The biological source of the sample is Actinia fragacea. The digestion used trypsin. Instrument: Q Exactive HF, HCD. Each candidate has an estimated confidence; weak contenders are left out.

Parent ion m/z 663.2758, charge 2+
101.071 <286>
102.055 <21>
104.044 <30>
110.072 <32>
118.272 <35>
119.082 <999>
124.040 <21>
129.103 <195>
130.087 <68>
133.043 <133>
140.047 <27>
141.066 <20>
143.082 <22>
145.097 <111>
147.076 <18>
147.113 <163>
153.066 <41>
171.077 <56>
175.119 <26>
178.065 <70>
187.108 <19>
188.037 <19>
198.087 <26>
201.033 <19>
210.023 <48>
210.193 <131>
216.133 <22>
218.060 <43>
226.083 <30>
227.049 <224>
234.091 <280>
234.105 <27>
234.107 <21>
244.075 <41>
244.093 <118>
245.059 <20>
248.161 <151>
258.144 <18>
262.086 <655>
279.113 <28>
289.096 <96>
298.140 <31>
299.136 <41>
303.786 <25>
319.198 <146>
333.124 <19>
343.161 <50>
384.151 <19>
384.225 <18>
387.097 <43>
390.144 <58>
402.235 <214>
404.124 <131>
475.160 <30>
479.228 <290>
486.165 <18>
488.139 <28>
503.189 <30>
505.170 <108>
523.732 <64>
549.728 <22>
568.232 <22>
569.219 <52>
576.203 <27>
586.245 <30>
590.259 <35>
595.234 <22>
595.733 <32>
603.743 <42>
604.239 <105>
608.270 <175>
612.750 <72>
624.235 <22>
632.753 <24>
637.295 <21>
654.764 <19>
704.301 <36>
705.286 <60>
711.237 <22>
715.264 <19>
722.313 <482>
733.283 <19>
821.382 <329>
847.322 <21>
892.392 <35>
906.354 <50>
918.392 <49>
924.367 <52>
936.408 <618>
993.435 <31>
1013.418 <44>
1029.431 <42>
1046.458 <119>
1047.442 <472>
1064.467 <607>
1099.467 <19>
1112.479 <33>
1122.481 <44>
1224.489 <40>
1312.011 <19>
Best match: TC[+57.0215]QDVNEC[+57.0215]ATK (prob. 0.99)
Mods: carbamidomethylation on C2 and carbamidomethylation on C8; Calculated mass: 1324.5388 Da; Precursor mass error: -1.3 ppm; Bonds covered: 10 of 10; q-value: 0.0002; Protein match: Mucin-like protein isoform X1 (LOC116289128, A0A6P8H8M9); Stretches of unproven order: none
Assigned peaks: 147.11 y1, 248.16 y2, 319.20 y3, 479.23 y4, 608.27 y5, 722.31 y6, 821.38 y7, 936.41 y8, 1064.47 y9, 1224.49 y10, 612.75 y10 2+, 262.09 b2, 390.14 b3, 505.17 b4, 604.24 b5, 847.32 b7, 129.10 y1-H2O, 130.09 y1-NH3, 590.26 y5-H2O, 704.30 y6-H2O, 705.29 y6-NH3, 918.39 y8-H2O, 1046.46 y9-H2O, 1047.44 y9-NH3, 523.73 y9-H2O 2+, 603.74 y10-H2O 2+, 244.08 b2-H2O, 488.14 b4-NH3, 234.09 a2, 654.76 parent-NH3 2+, 244.09 int(QD), 289.10 int(C[+57.0215]Q), 333.12 int(C[+57.0215]AT), 343.16 int(QDV), 404.12 int(C[+57.0215]QD), 475.16 int(NEC[+57.0215]A), 503.19 int(C[+57.0215]QDV), 101.07 Q immonium, 102.06 E immonium, 133.04 C(cam) immonium